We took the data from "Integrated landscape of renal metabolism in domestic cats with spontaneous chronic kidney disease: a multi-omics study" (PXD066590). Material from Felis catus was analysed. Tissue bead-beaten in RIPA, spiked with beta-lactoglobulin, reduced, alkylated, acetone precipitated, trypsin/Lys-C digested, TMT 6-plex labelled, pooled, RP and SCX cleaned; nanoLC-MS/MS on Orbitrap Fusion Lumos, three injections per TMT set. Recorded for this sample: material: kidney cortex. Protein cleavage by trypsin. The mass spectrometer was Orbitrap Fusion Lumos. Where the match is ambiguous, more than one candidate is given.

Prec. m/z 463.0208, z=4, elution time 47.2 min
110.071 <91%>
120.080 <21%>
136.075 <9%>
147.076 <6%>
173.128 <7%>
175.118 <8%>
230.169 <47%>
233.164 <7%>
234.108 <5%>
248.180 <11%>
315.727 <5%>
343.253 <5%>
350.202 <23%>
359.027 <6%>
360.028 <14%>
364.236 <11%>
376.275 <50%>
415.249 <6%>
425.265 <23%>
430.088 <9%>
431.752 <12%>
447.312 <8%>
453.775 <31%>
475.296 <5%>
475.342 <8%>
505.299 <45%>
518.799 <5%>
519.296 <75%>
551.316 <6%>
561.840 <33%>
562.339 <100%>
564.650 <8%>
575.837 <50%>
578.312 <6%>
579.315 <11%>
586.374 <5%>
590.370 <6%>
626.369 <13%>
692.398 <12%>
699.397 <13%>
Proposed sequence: [TMT6plex]-FK[TMT6plex]DGMLHGEK[TMT6plex] (near certain, 99%)
Chemical formula: C75[13C]12H140N17[15N]3O21S
Error: +0.3 ppm
Matched intensity: 64%
Backbone bonds with an ion: 6 of 9
Species: Felis catus
Residues the ladder does not order: F1-D3, G8-E9
Peak assignments:
110.07 H immonium
120.08 F immonium
230.17 whole tag
350.20 y_4++
376.28 y_1+
425.27 b_3++
453.78 b_4++
519.30 b_5++
562.34 y_3+
575.84 b_6++
699.40 y_4+